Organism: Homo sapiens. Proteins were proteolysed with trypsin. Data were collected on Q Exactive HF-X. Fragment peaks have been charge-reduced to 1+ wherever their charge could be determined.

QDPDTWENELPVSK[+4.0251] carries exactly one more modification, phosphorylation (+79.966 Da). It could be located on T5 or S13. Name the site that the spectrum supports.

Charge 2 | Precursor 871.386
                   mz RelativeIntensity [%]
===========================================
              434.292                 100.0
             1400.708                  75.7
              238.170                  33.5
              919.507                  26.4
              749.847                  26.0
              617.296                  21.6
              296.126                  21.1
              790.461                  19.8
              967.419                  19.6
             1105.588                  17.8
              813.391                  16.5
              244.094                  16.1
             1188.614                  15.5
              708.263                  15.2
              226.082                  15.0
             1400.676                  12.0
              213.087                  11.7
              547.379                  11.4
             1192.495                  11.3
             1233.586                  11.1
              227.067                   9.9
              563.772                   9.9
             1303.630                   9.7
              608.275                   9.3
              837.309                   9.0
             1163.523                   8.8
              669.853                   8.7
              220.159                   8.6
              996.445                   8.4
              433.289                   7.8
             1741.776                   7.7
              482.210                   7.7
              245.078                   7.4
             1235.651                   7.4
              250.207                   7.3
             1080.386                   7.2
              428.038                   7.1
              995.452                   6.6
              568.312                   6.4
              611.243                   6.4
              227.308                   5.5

Putting the modification on T5 matches y2 at 238.170, y4 at 434.292 and y8 at 919.507; putting it on S13 does not. Assigned site T5: QDPDT[+79.9663]WENELPVSK[+4.0251].

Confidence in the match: near certain
Annotation: y2 238.170, y4 434.292, y5 547.379, y7 790.461, y8 919.507, y9 1105.588, y12²⁺ 749.847, b2 244.094, y2-H2O 220.159, y10-H3PO4 1188.614, y12-H3PO4 1400.708, b2-H2O 226.082, b2-NH3 227.067, precursor 1741.776, internal DP 213.087